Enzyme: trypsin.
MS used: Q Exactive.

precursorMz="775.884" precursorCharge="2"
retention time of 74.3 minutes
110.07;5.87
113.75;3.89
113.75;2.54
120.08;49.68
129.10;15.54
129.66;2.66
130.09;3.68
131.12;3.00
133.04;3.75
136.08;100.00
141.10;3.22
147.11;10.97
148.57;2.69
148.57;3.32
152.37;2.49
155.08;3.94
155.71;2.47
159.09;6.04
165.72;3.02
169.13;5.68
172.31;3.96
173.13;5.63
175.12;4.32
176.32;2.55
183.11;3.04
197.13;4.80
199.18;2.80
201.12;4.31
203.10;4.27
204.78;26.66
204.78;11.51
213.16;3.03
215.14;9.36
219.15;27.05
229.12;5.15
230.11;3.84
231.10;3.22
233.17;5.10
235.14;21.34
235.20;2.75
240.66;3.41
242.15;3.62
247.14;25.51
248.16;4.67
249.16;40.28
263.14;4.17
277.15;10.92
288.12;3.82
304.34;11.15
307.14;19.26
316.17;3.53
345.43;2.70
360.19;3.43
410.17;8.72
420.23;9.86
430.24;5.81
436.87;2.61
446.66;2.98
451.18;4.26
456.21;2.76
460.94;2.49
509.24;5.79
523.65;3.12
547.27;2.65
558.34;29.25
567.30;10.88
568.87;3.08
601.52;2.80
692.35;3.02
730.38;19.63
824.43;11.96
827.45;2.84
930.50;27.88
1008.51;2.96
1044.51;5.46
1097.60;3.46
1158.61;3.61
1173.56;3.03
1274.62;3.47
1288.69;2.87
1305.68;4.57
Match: YLTEGYSAVFIC[Carbamidomethyl]K
Certainty: confident
Elemental formula: C72H107N15O21S; Theoretical neutral mass: 1549.7487 Da; Matched intensity: 43%; Neutral mass: 1549.753 Da; Order not fixed by the main ion series: Y1-L2, G5-Y6, S7-V9
What each peak is: immonium Y 136.08 | immonium F 120.08 | a2 249.16 | y2 307.14 | y1-18 129.10 | y7 824.43 | y1 147.11 | b2 277.15 | y4 567.30 | y3 420.23 | y9 1044.51 | int. TEGY 451.18 | int. TEG 288.12 | immonium C(cam) 133.04 | y1-17 130.09 | y11 1274.62 | b3-18 360.19 | y10 1173.56